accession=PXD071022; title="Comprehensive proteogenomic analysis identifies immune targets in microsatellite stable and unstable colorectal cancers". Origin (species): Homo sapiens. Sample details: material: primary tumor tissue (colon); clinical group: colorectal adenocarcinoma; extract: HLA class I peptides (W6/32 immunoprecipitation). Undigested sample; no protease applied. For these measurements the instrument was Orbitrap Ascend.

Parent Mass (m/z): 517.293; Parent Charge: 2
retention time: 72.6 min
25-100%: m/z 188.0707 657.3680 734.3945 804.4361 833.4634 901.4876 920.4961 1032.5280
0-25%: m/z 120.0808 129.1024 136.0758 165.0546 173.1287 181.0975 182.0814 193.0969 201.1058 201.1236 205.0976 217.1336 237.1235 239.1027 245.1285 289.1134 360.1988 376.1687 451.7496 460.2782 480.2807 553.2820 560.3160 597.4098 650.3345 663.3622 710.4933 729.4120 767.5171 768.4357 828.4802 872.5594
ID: ISVANNRLF - tentative, 55%; alternatively LSVALNRNF - tentative, 45%
Another sequence also explains some of the peaks.
Measured neutral mass: 1032.571 Da
Explained peaks, assuming the first: 120.0808 imm F, 173.1287 a2, 201.1236 b2, 451.7496 y8-18^2+, 663.3622 y5, 734.3945 y6, 833.4634 y7, 920.4961 y8